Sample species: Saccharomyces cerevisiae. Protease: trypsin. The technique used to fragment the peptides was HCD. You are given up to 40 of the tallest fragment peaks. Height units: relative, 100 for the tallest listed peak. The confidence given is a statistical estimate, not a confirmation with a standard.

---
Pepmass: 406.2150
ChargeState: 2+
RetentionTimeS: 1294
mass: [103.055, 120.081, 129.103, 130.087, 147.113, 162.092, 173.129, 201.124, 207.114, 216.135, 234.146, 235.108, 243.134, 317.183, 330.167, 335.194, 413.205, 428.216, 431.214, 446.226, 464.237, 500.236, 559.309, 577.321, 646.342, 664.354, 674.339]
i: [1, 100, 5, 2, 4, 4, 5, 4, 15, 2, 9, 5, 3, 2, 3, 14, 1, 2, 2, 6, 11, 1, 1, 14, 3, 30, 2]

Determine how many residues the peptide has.
The peptide has 7 residues.

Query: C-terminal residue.
It is lysine (K).

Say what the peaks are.
- 120.081: immonium F
- 129.103: y1-H2O
- 130.087: y1-NH3
- 147.113: y1
- 173.129: int(SI-CO)
- 201.124: int(SI)
- 207.114: a2
- 216.135: y2-H2O
- 234.146: y2
- 235.108: b2
- 243.134: int(IE)
- 317.183: y3-H2O
- 330.167: int(SIE)
- 335.194: y3
- 431.214: int(SIET)
- 446.226: y4-H2O
- 464.237: y4
- 559.309: y5-H2O
- 577.321: y5
- 646.342: y6-H2O
- 664.354: y6

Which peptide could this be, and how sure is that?
1) FSIETSK, 99%